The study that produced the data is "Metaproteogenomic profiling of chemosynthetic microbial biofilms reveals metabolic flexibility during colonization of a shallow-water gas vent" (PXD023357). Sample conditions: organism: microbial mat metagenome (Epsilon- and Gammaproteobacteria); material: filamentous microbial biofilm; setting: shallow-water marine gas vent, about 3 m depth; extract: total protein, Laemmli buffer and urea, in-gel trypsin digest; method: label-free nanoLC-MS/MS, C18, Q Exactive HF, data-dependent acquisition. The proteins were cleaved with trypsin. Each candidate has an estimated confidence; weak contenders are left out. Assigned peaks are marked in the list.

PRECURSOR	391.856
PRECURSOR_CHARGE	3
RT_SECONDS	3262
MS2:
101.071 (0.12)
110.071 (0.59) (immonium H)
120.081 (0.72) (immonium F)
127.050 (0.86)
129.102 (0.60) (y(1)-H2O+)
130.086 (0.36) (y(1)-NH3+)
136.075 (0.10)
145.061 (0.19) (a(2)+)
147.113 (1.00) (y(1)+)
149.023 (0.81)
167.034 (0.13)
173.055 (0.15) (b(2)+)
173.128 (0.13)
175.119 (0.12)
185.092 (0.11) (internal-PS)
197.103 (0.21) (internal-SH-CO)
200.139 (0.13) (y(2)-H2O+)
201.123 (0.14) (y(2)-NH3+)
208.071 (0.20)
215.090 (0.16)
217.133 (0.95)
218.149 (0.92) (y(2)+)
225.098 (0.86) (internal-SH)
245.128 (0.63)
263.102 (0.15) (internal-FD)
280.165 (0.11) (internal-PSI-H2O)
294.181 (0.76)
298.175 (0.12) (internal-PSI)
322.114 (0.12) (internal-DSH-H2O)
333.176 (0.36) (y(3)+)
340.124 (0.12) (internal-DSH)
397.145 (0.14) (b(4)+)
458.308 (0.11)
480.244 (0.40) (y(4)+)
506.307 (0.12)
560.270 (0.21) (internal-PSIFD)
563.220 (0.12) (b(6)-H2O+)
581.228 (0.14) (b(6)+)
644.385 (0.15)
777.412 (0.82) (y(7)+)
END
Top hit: GDSHPSIFDAK
Confidence: high, 99%
Close rivals: nothing close
Elemental formula: C51H76N14O18
Explained intensity: 62%
Cleavages seen: 7 of 10
Observed mass: 1172.546 Da
Order taken from the database: G1-D2, S3-H4, P5-S6